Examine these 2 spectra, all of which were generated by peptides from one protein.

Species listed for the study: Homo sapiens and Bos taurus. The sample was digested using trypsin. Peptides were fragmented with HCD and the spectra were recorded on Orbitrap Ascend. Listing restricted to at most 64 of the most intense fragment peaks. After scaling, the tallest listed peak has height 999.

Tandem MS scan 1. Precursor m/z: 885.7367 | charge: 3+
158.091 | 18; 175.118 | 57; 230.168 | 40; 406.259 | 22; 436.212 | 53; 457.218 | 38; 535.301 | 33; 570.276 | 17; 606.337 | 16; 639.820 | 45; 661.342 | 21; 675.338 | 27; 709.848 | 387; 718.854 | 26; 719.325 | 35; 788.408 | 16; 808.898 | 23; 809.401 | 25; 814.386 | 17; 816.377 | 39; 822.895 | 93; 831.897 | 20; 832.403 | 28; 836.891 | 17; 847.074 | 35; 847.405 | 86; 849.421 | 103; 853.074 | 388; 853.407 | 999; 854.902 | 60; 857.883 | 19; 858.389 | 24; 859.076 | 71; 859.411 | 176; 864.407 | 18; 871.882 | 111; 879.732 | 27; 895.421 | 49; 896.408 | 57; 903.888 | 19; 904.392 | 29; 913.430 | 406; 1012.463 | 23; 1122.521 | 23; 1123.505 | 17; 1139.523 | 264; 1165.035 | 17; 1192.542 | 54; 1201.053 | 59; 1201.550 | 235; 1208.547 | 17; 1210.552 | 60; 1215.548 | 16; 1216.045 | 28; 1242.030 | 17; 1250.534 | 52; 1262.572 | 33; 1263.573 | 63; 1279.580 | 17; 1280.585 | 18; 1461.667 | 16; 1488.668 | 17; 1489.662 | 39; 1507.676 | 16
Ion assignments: y1 +R = 175.118 | y4 +SSS = 436.212 | y7 +GPE = 719.325 | y8 +P = 816.377 | y9 +P = 913.430 | y9^2 = 457.218 | y11 +PE = 1139.523 | y16^2 = 903.888 | b1 +[TMTpro]-T = 406.259 | b2 +E = 535.301 | b3 +A = 606.337 | b5 +QD = 849.421 | b8^2 +LC[Carbamidomethyl]R = 639.820 | b9^2 +A = 675.338 | b12^2 +S[Phospho]PE = 871.882 | y1-17 = 158.091 | y9-18 = 895.421 | y9-17 = 896.408 | y12-98 = 1208.547 | y13-98 = 1279.580 | y16-98^2 = 854.902 | b10-98^2 = 709.848 | b12-98^2 = 822.895 | parent-98^3 = 853.074 | parent-18^3 = 879.732 | parent-98^3 13C = 853.407 | y16^2 13C = 904.392 | y13-98 13C = 1280.585
Potential peptides:
1) [TMTpro]-TEAQDLC[Carbamidomethyl]RAS[Phospho]PEPPGPESSSR (99%)

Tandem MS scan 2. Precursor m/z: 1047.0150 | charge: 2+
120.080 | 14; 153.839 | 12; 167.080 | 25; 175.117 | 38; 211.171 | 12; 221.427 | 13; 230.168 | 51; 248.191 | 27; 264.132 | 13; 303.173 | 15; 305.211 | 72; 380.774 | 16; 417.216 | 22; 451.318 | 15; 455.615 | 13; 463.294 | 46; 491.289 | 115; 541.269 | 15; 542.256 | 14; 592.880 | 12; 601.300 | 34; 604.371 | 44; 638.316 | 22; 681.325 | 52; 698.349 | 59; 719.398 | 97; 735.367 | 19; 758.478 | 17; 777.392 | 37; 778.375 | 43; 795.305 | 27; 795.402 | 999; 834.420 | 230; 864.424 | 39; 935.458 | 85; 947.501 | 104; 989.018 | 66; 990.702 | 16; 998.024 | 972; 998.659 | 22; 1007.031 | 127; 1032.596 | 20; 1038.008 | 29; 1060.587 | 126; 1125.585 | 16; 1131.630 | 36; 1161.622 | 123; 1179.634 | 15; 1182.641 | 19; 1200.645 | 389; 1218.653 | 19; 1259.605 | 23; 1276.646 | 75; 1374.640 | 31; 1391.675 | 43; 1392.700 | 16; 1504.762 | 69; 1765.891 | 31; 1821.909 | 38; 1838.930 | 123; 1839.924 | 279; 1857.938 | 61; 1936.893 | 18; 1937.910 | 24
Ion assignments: y1 +R = 175.117 | y3 +GA = 303.173 | y5 +GG = 417.216 | y7 +PS = 601.300 | y8 +P = 698.349 | y9 +P = 795.402 | y13 = 1259.605 | y14 +D = 1374.640 | b1 +[TMTpro]-W = 491.289 | b2 +L = 604.371 | b3 +D = 719.398 | b4 +D = 834.420 | b5 +L = 947.501 | b6 +L = 1060.587 | b7 +A = 1131.630 | y8-17 = 681.325 | y9-18 = 777.392 | y9-17 = 778.375 | y10-98 = 864.424 | y11-98 = 935.458 | y13-98 = 1161.622 | y14-98 = 1276.646 | y15-98 = 1391.675 | y16-98 = 1504.762 | b8-98 = 1200.645 | a1 = 463.294 | a6 = 1032.596 | parent-98^2 = 998.024 | parent-18^2 = 1038.008 | cleaved tag = 305.211
Potential peptides:
1) [TMTpro]-WLDDLLAS[Phospho]PPPSGGGAR (99%)

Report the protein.
182 kDa tankyrase-1-binding protein (TNKS1BP1, Q9C0C2, Homo sapiens).